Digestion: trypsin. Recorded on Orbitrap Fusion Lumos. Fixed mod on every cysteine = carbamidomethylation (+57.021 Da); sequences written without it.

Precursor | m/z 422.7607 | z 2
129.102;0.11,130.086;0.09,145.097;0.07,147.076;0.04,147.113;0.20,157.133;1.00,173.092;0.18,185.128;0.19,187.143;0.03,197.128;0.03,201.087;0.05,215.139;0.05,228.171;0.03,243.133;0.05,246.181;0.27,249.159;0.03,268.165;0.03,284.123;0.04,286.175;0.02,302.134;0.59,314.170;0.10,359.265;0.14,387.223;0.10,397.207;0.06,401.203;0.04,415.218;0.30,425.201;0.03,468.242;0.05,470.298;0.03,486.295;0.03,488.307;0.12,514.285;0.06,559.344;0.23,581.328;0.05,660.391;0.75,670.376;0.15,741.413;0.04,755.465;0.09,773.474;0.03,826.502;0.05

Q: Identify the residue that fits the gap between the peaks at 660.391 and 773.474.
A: That is a gap of 113.083, so it matches leucine or isoleucine (L/I) (residue mass 113.084).

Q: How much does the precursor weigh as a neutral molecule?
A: The calculation (m/z − 1.00728) × 2 returns 843.507 Da.

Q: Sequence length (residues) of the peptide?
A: Peptide length = 8 residues.

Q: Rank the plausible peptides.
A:
* ALTAEIVK (prob. 99%)

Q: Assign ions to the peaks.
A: y1 147.11, y2 246.18, y3 359.27, y4 488.31, y5 559.34, y6 660.39, y7 773.47, b2 185.13, b3 286.18, y1-H2O 129.10, y1-NH3 130.09, y2-H2O 228.17, y4-H2O 470.30, y7-H2O 755.47, b3-H2O 268.17, b5-H2O 468.24, b6-H2O 581.33, a2 157.13, int. TA-CO 145.10, int. TA 173.09, int. LT-CO 187.14, int. LT-H2O 197.13, int. AE 201.09, int. LT 215.14, int. EI 243.13, int. TAE-H2O 284.12, int. TAE 302.13, int. AEI 314.17, int. LTAE 415.22

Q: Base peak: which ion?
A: The ion at m/z 157.133 is a2, corresponding to the first 2 residues (AL), charge 1+, minus CO.